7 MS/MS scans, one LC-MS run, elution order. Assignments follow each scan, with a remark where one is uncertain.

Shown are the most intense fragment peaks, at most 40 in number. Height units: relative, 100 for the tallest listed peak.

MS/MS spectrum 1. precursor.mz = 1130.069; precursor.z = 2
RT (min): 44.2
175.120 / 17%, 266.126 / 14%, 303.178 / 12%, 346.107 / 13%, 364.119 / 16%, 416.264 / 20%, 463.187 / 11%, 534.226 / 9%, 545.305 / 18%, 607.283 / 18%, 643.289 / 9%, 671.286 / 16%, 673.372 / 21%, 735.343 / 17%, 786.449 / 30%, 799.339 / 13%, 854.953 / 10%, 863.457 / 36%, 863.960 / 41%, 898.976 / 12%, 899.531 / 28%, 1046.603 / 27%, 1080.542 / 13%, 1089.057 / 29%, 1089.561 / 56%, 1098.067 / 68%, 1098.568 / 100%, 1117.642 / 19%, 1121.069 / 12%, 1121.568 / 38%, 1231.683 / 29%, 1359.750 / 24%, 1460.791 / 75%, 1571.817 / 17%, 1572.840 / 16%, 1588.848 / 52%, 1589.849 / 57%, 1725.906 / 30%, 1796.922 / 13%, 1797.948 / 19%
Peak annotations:
- y1, 175.120
- y2, 303.178
- y3, 416.264
- y4, 545.305
- y5, 673.372
- y6, 786.449
- y7, 899.531
- y8, 1046.603
- y9, 1117.642
- y10, 1231.683
- y11, 1359.750
- y12, 1460.791
- y13, 1588.848
- y14, 1725.906
- y14++, 863.457
- y15, 1796.922
- y15++, 898.976
- b3, 364.119
- b4, 463.187
- b5, 534.226
- b6, 671.286
- b7, 799.339
- y13-NH3, 1571.817
- y14-NH3++, 854.953
- b3-H2O, 346.107
- b6-CH4SO, 607.283
- b7-CH4SO, 735.343
- a6, 643.289
- prec-CH4SO++, 1098.067
- prec-H2O++, 1121.069
- prec-NH3++, 1121.568
- internal-HQ, 266.126
- y14++ 13C, 863.960
- prec-CH4SO++ 13C, 1098.568
- y13 13C, 1589.849
Possible identities: {"ESM(+15.99)VAHQTQNAFLLQEIQR": "secure, 99%"}
Molecular formula: C96H155N29O32S

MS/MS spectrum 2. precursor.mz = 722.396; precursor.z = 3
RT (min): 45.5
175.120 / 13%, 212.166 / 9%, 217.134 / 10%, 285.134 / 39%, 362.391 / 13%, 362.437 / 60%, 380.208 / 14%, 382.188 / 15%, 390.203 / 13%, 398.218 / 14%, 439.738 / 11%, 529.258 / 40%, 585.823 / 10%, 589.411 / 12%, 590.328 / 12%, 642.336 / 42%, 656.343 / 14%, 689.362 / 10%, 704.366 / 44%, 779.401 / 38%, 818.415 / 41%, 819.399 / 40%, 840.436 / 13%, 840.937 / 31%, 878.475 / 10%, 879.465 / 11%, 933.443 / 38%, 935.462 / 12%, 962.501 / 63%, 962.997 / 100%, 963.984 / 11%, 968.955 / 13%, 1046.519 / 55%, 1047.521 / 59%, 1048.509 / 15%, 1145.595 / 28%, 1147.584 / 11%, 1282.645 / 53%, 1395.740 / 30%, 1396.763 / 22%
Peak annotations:
- y1, 175.120
- y5, 590.328
- y6, 704.366
- y7, 818.415
- y8, 933.443
- y9, 1046.519
- y10, 1145.595
- y11, 1282.645
- y12, 1395.740
- y14++, 840.436
- y16++, 962.501
- y12-H2O++, 689.362
- internal-PFH, 382.188
- internal-HFI, 398.218
- internal-PFHF, 529.258
- internal-PFHFIH, 779.401
- y16++ 13C, 962.997
- y9 13C, 1047.521
Possible identities: {"IKPFHFIHVLDNNTNVTR": "secure, 99%"}
Molecular formula: C99H153N29O26

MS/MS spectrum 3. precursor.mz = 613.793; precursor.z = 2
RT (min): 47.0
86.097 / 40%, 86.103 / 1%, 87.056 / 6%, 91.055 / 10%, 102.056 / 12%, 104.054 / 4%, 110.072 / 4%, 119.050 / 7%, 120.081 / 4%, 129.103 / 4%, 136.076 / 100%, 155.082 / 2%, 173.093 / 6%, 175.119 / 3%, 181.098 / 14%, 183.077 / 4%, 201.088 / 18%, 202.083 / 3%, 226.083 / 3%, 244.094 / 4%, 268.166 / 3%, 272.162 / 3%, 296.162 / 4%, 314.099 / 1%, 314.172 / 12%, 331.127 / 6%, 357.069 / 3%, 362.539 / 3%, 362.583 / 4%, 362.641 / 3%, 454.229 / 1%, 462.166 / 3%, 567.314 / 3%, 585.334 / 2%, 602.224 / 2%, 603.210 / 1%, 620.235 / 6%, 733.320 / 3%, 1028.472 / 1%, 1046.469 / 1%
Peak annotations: nothing assigned
Possible identities: unknown

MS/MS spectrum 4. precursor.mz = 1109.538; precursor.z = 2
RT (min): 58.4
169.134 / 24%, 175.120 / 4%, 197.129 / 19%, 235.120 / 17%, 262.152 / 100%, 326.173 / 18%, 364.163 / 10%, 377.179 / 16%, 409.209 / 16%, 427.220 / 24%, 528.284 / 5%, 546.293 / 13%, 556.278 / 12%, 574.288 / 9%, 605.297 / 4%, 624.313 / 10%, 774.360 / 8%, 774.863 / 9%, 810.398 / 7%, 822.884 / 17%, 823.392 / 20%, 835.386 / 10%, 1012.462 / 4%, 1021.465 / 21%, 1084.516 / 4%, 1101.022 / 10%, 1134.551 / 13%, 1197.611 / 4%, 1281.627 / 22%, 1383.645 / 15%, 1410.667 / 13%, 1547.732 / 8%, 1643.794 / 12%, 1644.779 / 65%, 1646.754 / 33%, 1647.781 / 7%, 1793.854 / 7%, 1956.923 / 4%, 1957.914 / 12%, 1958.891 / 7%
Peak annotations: nothing assigned
Possible identities: none found

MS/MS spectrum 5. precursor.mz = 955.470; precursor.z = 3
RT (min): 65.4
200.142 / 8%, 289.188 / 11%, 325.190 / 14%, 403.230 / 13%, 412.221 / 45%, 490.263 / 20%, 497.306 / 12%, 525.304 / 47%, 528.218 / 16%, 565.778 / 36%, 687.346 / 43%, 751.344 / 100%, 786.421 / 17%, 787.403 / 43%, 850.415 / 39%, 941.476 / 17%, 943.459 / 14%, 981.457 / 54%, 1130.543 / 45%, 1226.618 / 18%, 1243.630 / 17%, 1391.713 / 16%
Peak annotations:
- y3, 289.188
- y4, 403.230
- y5, 490.263
- y7, 751.344
- y8, 850.415
- y9, 981.457
- b4, 412.221
- b5, 525.304
- b7, 787.403
- b11, 1130.543
- b12, 1243.630
- y2-H2O, 200.142
- y7-CH4SO, 687.346
- b9-H2O, 941.476
- b12-NH3, 1226.618
- internal-PLN, 325.190
Possible identities: {"SPLNLFDTANGIIGNNNQMVNM(+15.99)SNAAK": "probable, 90%"}
Molecular formula: C119H194N36O42S2

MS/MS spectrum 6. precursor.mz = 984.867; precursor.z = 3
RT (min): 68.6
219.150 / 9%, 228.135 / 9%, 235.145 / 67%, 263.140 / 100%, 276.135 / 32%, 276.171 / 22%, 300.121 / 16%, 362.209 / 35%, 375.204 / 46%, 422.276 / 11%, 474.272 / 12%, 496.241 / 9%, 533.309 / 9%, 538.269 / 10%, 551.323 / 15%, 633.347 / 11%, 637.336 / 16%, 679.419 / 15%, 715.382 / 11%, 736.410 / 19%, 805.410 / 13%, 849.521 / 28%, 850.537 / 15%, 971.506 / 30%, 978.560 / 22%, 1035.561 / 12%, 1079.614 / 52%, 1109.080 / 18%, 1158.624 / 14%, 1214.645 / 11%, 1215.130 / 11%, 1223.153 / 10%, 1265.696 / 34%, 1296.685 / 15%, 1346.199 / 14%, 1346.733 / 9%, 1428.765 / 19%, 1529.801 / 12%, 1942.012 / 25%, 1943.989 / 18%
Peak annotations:
- y3, 422.276
- y4, 551.323
- y5, 679.419
- y7, 849.521
- y8, 978.560
- y9, 1079.614
- y10, 1265.696
- y10++, 633.347
- y11, 1428.765
- y12, 1529.801
- y16, 1942.012
- y16++, 971.506
- y17++, 1035.561
- y18++, 1109.080
- y19++, 1158.624
- b2, 263.140
- b3, 362.209
- b5, 637.336
- b6, 736.410
- y4-H2O, 533.309
- a2, 235.145
- internal-QV, 228.135
- internal-FQ, 276.135
- internal-FK, 276.171
- internal-PSD, 300.121
- internal-VFQ, 375.204
- internal-VFQV, 474.272
- internal-YVFQ, 538.269
Possible identities: {"VYVFQVFKPSDLTYWTEGLKEFKK": "secure, 99%"}
Molecular formula: C144H210N30O37

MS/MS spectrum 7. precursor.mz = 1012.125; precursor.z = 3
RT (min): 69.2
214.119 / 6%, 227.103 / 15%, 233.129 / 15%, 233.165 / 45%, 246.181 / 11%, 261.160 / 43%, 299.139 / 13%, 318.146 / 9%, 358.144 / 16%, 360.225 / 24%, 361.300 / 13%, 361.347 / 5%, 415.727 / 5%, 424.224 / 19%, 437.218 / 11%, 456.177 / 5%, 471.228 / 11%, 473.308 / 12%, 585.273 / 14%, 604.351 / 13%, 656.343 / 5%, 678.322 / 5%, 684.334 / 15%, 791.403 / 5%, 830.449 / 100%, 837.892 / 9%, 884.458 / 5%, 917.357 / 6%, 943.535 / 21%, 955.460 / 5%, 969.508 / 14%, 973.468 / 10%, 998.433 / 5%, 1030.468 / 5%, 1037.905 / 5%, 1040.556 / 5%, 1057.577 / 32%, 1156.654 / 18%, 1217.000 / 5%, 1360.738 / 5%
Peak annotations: nothing assigned
Possible identities: unknown

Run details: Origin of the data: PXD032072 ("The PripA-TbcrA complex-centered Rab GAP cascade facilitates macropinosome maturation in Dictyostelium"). Taxon: Dictyostelium discoideum. The study identifies the PripA-TbcrA complex acting as a Rab GAP cascade during macropinosome maturation in Dictyostelium. Proteins bound to PripA-GFP were pulled down with anti-GFP beads, separated by SDS-PAGE, and each lane was cut into three slices for LC-MS/MS. The protease used was trypsin. Acquisition: HCD on Q Exactive.